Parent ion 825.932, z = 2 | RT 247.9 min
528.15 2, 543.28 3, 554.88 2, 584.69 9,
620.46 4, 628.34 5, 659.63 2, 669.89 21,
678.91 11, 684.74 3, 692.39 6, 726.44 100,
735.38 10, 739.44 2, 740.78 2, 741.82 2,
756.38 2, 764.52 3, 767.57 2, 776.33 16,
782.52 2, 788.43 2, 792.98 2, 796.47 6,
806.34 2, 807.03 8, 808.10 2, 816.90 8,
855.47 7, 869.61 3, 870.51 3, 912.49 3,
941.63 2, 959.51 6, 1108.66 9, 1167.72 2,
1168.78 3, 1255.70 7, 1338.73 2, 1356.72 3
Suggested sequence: [TMT6plex]-FSEVYGPVFTLY 0.99
Modified residues: a TMT 6/10/11-plex tag on the N-terminus | Monoisotopic mass: 1649.8544 Da | Bond coverage: 6 of 11 | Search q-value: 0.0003 | Source protein: Cytochrome P450 (Cyp2c55, F1LM03) | Position in protein: 57-68 | Termini: one end was not made by the enzyme | Stretches of unproven order: F1-V4, P7-V8, L11-Y12
Fragment matches:
528.15 2 <n/a>, 543.28 3 <y4>, 554.88 2 <n/a>, 584.69 9 <n/a>,
620.46 4 <n/a>, 628.34 5 <n/a>, 659.63 2 <n/a>, 669.89 21 <n/a>,
678.91 11 <n/a>, 684.74 3 <n/a>, 692.39 6 <b4>, 726.44 100 <n/a>,
735.38 10 <n/a>, 739.44 2 <y6>, 740.78 2 <n/a>, 741.82 2 <n/a>,
756.38 2 <n/a>, 764.52 3 <n/a>, 767.57 2 <n/a>, 776.33 16 <n/a>,
782.52 2 <n/a>, 788.43 2 <n/a>, 792.98 2 <n/a>, 796.47 6 <y7>,
806.34 2 <n/a>, 807.03 8 <n/a>, 808.10 2 <n/a>, 816.90 8 <n/a>,
855.47 7 <b5>, 869.61 3 <n/a>, 870.51 3 <n/a>, 912.49 3 <b6>,
941.63 2 <y8-H2O>, 959.51 6 <y8>, 1108.66 9 <b8>, 1167.72 2 <n/a>,
1168.78 3 <n/a>, 1255.70 7 <b9>, 1338.73 2 <b10-H2O>, 1356.72 3 <b10>

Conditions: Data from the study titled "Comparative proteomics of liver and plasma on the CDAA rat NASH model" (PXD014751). Organism(s): Rattus norvegicus. Digestion was done with trypsin. The measurements used Orbitrap Fusion Lumos as the mass spectrometer and CID for fragmentation. Low-resolution MS/MS; allow 0.5 m/z on fragment masses.